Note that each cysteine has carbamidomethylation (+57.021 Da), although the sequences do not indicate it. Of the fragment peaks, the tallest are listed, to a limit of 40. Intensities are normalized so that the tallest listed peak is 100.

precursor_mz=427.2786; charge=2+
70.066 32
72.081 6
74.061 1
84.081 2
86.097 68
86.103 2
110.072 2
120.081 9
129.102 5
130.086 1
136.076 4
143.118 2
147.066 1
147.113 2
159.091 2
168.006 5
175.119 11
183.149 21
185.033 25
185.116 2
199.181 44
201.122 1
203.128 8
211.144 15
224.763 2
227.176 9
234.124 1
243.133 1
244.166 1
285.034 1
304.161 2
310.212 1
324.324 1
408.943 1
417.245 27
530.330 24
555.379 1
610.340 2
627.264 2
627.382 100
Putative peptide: LLPLLER 50%; else LIPLLER 50%
The sequence fits with Ile and with Leu.
Observed mass: 852.543 Da
What each peak is under the best match:
m/z 70.066: Imm-P
m/z 86.097: Imm-L/I
m/z 175.119: y1
m/z 183.149: internal LP-CO
m/z 199.181: a2
m/z 211.144: internal LP
m/z 227.176: b2
m/z 243.133: internal LE
m/z 304.161: y2
m/z 417.245: y3
m/z 530.330: y4
m/z 627.382: y5

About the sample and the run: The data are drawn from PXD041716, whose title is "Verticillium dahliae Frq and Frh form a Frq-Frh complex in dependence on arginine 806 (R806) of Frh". Source organism: Verticillium dahliae JR2. Recorded for this sample: strain: JR2; material: mycelium; medium: simulated xylem medium; time: 2 days; extract: GFP pull-down eluate. The proteins underwent trypsin digestion. Which instrument? Q Exactive HF. Multiply charged fragments may be listed at their singly charged m/z, since the data were charge-deconvoluted.